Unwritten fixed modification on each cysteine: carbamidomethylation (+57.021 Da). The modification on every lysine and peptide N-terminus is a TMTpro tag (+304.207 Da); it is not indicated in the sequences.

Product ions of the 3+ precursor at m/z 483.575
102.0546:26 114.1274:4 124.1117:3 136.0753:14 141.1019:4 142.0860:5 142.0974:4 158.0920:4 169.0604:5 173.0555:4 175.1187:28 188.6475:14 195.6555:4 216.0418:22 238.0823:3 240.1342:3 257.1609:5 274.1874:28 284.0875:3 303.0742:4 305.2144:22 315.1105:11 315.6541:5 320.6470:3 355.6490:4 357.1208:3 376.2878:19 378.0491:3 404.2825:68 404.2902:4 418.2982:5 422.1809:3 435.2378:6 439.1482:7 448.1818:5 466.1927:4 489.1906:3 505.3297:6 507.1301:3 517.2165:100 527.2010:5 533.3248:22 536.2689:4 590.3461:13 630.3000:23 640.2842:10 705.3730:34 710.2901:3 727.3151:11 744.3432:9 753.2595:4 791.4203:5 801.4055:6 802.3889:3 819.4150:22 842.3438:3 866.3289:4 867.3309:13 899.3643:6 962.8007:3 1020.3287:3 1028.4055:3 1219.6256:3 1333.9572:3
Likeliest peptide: VEGDNIY[Phospho]VR
Assignment confidence: 0.99
Modified residues: phosphorylation on Y7; Chemical formula: C54[13C]7H99N14[15N]2O22P; Intensity explained: 75%; Bond coverage: 8 of 8; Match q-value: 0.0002; Taxon: Homo sapiens
Fragment annotation: imm. E at 102.0546; imm. Y at 136.0753; y1-NH3+ at 158.0920; int. GD at 173.0555; y1+ at 175.1187; imm. Y(ph) at 216.0418; y2-NH3+ at 257.1609; y2+ at 274.1874; intact tag at 305.2144; y4++ at 315.6541; int. IY[Phospho] at 357.1208; a1+ at 376.2878; b1+ at 404.2825; a2+ at 505.3297; y3+ at 517.2165; b2+ at 533.3248; b3+ at 590.3461; y4+ at 630.3000; b4+ at 705.3730; y5-NH3+ at 727.3151; y5+ at 744.3432; a5+ at 791.4203; b5-H2O+ at 801.4055; b5-NH3+ at 802.3889; b5+ at 819.4150; y6-NH3+ at 842.3438; y7-NH3+ at 899.3643; y8-NH3+ at 1028.4055

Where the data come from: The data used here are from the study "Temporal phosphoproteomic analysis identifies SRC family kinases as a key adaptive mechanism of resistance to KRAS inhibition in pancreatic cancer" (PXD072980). Sample source (organism): Homo sapiens. Sample conditions: strain: SU.86.86; material: pancreatic cancer cells. For digestion, trypsin was used. MS2 spectra: HCD, acquired on Orbitrap Exploris 480.